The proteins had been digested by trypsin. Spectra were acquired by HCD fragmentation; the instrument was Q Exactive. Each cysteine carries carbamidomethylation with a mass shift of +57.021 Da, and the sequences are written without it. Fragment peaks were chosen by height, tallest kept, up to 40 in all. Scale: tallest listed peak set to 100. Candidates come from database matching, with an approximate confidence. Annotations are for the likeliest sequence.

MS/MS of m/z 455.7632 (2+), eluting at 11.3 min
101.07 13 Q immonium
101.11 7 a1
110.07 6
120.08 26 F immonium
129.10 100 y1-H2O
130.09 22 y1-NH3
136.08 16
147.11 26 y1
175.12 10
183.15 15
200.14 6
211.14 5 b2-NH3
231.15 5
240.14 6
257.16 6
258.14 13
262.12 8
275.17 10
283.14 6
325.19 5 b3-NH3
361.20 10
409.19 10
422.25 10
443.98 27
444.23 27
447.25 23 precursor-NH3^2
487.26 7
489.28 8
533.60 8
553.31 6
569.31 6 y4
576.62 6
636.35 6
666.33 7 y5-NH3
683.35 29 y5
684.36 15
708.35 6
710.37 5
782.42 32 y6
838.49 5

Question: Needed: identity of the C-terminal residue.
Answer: Lysine, written K.

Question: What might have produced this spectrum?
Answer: KVNQFFK
Conf.: very strong
Competing matches: none

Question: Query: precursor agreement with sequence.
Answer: Against the calculated m/z of 455.7609, the error is +5.1 ppm.

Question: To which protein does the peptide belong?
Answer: Dedicator of cytokinesis protein 2 (DOCK2, Q92608), residues 1802 to 1808.

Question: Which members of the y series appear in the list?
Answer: y1, y4, y5 and y6.